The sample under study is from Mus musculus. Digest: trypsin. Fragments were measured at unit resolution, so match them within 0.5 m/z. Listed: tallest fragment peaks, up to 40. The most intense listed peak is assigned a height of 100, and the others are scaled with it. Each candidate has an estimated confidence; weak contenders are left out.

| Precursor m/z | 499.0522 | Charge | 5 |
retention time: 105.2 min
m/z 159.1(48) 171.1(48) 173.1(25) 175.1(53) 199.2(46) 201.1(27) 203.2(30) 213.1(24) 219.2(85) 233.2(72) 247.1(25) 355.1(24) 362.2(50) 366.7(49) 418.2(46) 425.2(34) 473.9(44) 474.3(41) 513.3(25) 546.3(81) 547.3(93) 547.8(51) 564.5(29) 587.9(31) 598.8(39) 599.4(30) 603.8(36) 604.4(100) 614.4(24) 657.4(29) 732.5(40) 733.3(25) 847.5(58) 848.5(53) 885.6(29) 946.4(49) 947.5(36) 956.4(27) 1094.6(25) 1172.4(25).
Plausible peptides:
#1 AVTHVGM[+15.9949]DESEIIFVDWKKDR [0.98]
Modified residues: oxidation on M7
Chemical formula: C110H171N29O35S
Monoisotopic mass: 2490.2213 Da
Error: +1.3 ppm
Explained intensity: 44%
Backbone bonds with an ion: 9 of 20
Precursor neutral mass: 2490.225 Da
Order not shown by the fragments: A1-V2, T3-E9, S10-E11, I12-F14, K19-D20
Explained peaks:
m/z 159.1: immonium W
m/z 171.1: b2
m/z 175.1: y1
m/z 366.7: y5++
m/z 418.2: y3
m/z 473.9: y7++
m/z 513.3: b10-H2O++
m/z 546.3: y4
m/z 547.3: b6-H2O or y8++
m/z 732.5: y5
m/z 733.3: y5 M+1
m/z 847.5: y6
m/z 946.4: y7
m/z 947.5: y7 M+1
m/z 956.4: b9
m/z 1172.4: b11